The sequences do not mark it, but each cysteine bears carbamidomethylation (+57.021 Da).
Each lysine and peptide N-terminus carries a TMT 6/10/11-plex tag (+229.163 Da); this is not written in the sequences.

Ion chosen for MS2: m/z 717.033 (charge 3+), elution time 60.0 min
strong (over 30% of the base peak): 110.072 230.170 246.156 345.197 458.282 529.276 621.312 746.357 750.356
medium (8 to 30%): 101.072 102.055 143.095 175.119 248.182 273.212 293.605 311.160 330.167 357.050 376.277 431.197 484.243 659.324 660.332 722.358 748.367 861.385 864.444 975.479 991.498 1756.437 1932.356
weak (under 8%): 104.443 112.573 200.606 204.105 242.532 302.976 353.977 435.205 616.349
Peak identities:
m/z 101.072: immonium Q
m/z 102.055: immonium E
m/z 110.072: immonium H
m/z 175.119: y1
m/z 230.170: whole tag
m/z 246.156: y2
m/z 330.167: y5++
m/z 345.197: b1
m/z 431.197: y7++
m/z 458.282: b2
m/z 621.312: b3
m/z 659.324: y5
m/z 722.358: a4
m/z 746.357: y6
m/z 750.356: b4
m/z 861.385: y7
m/z 991.498: b6
Match: DLM[Dioxidation]ELQALIDSHFEAR
Confidence: 0.90
Modifications: dioxidation on M3
Elemental formula: C90[13C]4H150N23[15N]O31S
Calculated monoisotopic mass: 2148.0724 Da
Backbone bonds with an ion: 10 of 15
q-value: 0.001
From protein: Troponin T, fast skeletal muscle (Tnnt3, Q9QZ47)
Position in protein: 81-96
Organism: Mus musculus
Precursor neutral mass: 2148.077 Da

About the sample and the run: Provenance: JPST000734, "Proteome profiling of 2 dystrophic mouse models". The material is from Mus musculus. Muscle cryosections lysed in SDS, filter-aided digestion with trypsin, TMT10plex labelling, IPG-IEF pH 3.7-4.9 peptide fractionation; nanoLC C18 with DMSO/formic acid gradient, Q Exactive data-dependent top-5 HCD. Sample conditions: strain: C57BL/6 background; material: tibialis anterior muscle; health: mixed: healthy and Duchenne muscular dystrophy models; time: 80 weeks of age; multiplexed genotypes: wild type, mdx, mdx52 (3 mice each); fraction: IEF fraction 72. Digestion was done with trypsin. Peptides were fragmented with HCD and the spectra were recorded on Q Exactive.